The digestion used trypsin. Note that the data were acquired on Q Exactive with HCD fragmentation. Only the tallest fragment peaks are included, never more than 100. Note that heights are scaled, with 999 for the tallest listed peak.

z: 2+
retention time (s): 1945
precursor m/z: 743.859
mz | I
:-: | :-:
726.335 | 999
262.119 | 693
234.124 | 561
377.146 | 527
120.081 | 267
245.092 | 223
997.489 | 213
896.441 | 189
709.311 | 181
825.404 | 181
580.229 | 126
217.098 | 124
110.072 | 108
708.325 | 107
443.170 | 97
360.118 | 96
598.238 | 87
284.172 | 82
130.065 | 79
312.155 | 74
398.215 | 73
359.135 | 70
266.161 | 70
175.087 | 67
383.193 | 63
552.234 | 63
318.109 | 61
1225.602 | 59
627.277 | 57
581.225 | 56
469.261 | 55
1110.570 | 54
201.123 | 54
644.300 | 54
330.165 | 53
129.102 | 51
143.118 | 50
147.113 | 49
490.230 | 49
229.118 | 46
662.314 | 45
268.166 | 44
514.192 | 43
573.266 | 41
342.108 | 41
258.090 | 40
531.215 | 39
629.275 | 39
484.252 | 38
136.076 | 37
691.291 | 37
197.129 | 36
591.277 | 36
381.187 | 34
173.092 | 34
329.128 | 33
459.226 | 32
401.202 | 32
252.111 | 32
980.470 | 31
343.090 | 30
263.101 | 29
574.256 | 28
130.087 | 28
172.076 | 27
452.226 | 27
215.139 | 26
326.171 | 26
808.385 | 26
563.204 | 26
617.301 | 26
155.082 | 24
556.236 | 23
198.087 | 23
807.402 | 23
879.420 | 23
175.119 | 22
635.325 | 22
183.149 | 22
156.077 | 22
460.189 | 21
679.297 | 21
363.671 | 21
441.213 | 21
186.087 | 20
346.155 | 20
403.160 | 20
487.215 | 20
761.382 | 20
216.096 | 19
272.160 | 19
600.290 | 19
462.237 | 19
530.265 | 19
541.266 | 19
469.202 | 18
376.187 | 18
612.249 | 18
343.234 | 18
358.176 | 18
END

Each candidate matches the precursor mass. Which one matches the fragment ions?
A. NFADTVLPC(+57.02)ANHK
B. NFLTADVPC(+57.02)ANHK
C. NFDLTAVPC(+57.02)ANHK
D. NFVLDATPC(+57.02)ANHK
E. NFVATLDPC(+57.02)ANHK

The answer is C, NFDLTAVPC(+57.02)ANHK.

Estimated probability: 99%
Interpreted peaks:
* 110.072 = immonium H
* 120.081 = immonium F
* 129.102 = y1-H2O
* 130.087 = y1-NH3
* 147.113 = y1
* 155.082 = internal-TA-H2O
* 173.092 = internal-TA
* 186.087 = internal-AN
* 197.129 = internal-VP
* 201.123 = internal-DL-CO
* 215.139 = internal-LT
* 229.118 = internal-DL
* 234.124 = a2
* 245.092 = b2-NH3
* 252.111 = internal-NH
* 258.090 = internal-PC(+57.02)
* 262.119 = b2
* 263.101 = internal-FD
* 266.161 = y2-H2O
* 268.166 = internal-AVP
* 272.160 = internal-TAV
* 284.172 = y2
* 312.155 = internal-DLT-H2O
* 329.128 = internal-PC(+57.02)A
* 330.165 = internal-DLT
* 359.135 = b3-H2O
* 360.118 = b3-NH3
* 363.671 = y6²⁺
* 376.187 = internal-FDL
* 377.146 = b3
* 381.187 = y3-NH3
* 398.215 = y3
* 401.202 = internal-DLTA
* 443.170 = internal-PC(+57.02)AN
* 452.226 = y4-NH3
* 462.237 = a4
* 490.230 = b4
* 573.266 = b5-H2O
* 574.256 = b5-NH3
* 580.229 = internal-PC(+57.02)ANH
* 591.277 = b5
* 644.300 = b6-H2O
* 662.314 = b6
* 709.311 = y6-NH3
* 726.335 = y6
* 761.382 = b7
* 808.385 = y7-NH3
* 825.404 = y7
* 879.420 = y8-NH3
* 896.441 = y8
* 980.470 = y9-NH3
* 997.489 = y9
* 1110.570 = y10
* 1225.602 = y11